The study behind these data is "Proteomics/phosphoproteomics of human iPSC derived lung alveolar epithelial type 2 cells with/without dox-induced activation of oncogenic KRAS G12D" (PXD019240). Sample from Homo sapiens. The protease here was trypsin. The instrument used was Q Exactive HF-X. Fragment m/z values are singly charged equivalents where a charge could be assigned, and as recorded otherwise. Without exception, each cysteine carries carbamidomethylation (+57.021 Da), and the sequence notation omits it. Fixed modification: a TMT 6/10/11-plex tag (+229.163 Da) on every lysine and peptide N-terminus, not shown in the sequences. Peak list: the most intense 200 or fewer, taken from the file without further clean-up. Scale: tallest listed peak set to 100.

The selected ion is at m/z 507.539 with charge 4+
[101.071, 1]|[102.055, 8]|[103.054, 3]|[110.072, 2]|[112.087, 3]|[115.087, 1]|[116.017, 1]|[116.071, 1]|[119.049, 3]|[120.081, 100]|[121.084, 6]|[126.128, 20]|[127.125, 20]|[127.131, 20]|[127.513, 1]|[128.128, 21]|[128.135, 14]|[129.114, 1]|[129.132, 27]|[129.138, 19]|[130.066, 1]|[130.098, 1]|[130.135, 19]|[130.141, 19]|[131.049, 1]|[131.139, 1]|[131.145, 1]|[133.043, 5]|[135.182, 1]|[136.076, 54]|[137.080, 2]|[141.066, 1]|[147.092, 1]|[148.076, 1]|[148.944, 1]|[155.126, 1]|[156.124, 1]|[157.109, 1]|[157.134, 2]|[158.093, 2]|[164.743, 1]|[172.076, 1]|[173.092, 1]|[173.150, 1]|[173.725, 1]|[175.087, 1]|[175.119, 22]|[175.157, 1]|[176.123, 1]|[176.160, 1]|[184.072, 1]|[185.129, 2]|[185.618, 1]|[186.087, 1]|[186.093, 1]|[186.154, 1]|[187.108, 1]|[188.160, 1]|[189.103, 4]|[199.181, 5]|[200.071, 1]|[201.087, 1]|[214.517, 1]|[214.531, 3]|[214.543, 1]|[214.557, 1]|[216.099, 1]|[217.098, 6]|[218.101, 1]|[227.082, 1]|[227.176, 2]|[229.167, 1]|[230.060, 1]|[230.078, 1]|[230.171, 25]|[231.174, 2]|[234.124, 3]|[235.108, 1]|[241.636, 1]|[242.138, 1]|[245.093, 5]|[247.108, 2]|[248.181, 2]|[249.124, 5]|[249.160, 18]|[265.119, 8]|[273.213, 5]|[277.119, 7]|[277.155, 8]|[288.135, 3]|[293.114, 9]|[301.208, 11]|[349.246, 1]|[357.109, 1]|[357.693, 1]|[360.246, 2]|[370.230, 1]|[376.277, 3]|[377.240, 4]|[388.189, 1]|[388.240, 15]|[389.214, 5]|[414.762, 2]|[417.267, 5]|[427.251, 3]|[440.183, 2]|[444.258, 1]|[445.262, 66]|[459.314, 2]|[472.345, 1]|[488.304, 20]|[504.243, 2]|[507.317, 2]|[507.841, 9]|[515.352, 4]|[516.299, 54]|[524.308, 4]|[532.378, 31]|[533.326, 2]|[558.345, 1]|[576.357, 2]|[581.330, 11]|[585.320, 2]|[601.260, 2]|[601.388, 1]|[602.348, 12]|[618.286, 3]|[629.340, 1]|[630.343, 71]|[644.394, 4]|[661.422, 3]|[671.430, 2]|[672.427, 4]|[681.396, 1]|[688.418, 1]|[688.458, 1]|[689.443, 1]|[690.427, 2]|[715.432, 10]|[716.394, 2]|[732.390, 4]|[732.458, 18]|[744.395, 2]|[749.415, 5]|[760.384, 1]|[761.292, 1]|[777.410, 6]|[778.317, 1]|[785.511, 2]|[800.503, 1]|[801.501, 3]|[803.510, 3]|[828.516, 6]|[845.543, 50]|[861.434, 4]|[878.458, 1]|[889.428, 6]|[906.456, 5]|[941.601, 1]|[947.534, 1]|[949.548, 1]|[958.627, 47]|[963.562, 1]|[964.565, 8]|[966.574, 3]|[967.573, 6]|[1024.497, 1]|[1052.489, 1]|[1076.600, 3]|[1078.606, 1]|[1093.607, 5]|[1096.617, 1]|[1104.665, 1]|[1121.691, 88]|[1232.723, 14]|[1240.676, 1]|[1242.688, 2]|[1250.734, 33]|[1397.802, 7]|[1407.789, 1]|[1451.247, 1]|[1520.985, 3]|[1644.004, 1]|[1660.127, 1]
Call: ASGANFEYIIAEKR
Estimated confidence: 0.99
Mods: only the fixed ones
Molecular formula: C86[13C]8H149N21[15N]2O26
Intensity explained: 85%
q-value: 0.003
Species: Homo sapiens
Matched peaks: 102.055 [E immonium], 112.087 [R-NH3 immonium], 120.081 [F immonium], 121.084 [F immonium isotope], 126.128 [tag reporter], 127.125 [tag reporter], 127.131 [tag reporter], 128.128 [tag reporter], 128.135 [tag reporter], 129.114 [R immonium], 129.132 [tag reporter], 129.138 [tag reporter], 130.135 [tag reporter], 130.141 [tag reporter], 131.139 [tag reporter], 131.145 [tag reporter], 136.076 [Y immonium], 137.080 [Y immonium isotope], 157.109 [y1-H2O], 157.134 [internal-IA-CO], 158.093 [y1-NH3], 173.092 [internal-AE-CO], 175.119 [y1], 176.123 [y1 isotope], 185.129 [internal-IA], 186.087 [internal-AN], 199.181 [internal-II-CO], 201.087 [internal-AE], 216.099 [internal-SGA], 227.176 [internal-II], 230.171 [whole tag], 231.174 [whole tag isotope], 249.124 [internal-FE-CO], 249.160 [internal-YI-CO], 265.119 [internal-EY-CO], 273.213 [a1], 277.119 [internal-FE], 277.155 [internal-YI], 293.114 [internal-EY], 301.208 [b1], 360.246 [a2], 370.230 [b2-H2O], 388.240 [b2], 414.762 [y5-NH3(2+)], 417.267 [a3], 427.251 [b3-H2O], 440.183 [internal-FEY], 445.262 [b3], 488.304 [a4], 515.352 [y2-NH3], 516.299 [b4], 532.378 [y2], 558.345 [internal-AEK], 602.348 [a5], 630.343 [b5], 644.394 [y3-NH3], 661.422 [y3], 671.430 [internal-IAEK], 715.432 [y4-NH3], 732.458 [y4], 749.415 [a6], 760.384 [b6-NH3], 777.410 [b6], 828.516 [y5-NH3], 845.543 [y5], 878.458 [a7], 889.428 [b7-NH3], 906.456 [b7], 941.601 [y6-NH3], 958.627 [y6], 1052.489 [b8-NH3], 1104.665 [y7-NH3], 1121.691 [y7], 1232.723 [y8-H2O], 1250.734 [y8], 1397.802 [y9]